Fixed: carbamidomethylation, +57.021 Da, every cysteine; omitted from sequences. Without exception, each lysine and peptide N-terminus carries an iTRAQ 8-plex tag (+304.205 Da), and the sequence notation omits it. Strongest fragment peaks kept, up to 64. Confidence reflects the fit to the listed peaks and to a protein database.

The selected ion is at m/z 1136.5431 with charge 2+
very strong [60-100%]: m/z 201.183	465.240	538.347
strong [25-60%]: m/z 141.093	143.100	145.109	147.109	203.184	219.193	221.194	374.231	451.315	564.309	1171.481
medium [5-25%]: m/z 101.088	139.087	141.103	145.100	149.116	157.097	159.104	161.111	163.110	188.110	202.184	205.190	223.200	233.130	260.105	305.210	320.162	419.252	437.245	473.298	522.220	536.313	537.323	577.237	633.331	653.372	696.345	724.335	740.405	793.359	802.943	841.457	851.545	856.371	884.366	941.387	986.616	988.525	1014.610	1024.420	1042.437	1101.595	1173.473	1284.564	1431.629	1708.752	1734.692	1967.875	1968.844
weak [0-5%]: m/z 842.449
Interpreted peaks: 451.32 y1, 538.35 y2, 653.37 y3, 740.41 y4, 841.46 y5, 988.53 y6, 1101.60 y7, 465.24 b1, 564.31 b2, 724.34 b3, 884.37 b4, 941.39 b5, 1042.44 b6, 1171.48 b7, 1284.56 b8, 1431.63 b9, 1024.42 b6-H2O, 437.25 a1, 536.31 a2, 696.35 a3, 856.37 a4, 305.21 cleaved tag
Call: CVCCGTELFTSDSK (confidence 0.99)
Modified residues: only the fixed ones; Formula: C80[13C]14H154N24[15N]2O32S3; Theoretical neutral mass: 2271.0795 Da; Species: Microcystis aeruginosa; Stretches of unproven order: none

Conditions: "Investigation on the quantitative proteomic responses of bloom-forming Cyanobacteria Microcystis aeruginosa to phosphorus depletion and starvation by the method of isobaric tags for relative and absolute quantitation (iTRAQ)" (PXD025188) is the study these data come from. Sample source (organism): Microcystis aeruginosa. The sample: strain: FACHB-905; material: cells; medium: BG-11 with varied phosphorus; time: 7 days; mixed conditions: phosphorus 5.4 mg/L (2 replicates), 0.054 mg/L (3 replicates), 0 mg/L (3 replicates); fraction: SCX fraction 6. Digestion enzyme: trypsin. Which instrument and fragmentation? Q Exactive HF and HCD.